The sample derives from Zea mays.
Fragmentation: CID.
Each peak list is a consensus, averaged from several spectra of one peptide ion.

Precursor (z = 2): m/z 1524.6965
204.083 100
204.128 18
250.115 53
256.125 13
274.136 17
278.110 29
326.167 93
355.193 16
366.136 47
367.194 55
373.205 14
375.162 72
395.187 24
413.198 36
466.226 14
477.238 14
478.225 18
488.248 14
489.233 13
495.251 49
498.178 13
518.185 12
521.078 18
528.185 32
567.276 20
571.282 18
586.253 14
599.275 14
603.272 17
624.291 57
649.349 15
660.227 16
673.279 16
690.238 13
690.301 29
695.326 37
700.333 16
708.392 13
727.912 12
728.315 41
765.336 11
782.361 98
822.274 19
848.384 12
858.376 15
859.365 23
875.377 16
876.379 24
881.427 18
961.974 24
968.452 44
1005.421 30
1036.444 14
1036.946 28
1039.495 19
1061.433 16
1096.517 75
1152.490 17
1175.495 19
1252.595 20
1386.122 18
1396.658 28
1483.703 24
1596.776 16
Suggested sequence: NYPIDSWEFGNELSGSGVGASVSAEQYGK
Certainty: almost certain
Close rivals: n/a
Modified residues: none | Formula: C134H194N34O48 | Calculated monoisotopic mass: 3047.3785 Da | Share of listed intensity explained: 65% | Bonds covered: 20 of 28
Ion assignments:
250.115 → a2
256.125 → internal-SVS-H2O
274.136 → internal-SVS
278.110 → b2
326.167 → internal-PID
367.194 → y3
375.162 → b3
413.198 → internal-PIDS
477.238 → y4-H2O
478.225 → y4-NH3
488.248 → b4
489.233 → internal-YPID
495.251 → y4
518.185 → internal-DSWE
599.275 → internal-PIDSW
603.272 → b5
624.291 → y5
673.279 → b6-NH3
690.301 → b6
695.326 → y6
728.315 → internal-PIDSWE
765.336 → y7-NH3
782.361 → y7
848.384 → a7
858.376 → b7-H2O
876.379 → b7
881.427 → y8
968.452 → y9
1005.421 → b8
1039.495 → y10
1096.517 → y11
1152.490 → b9
1252.595 → y13
1386.122 → y27++
1396.658 → y15
1596.776 → y17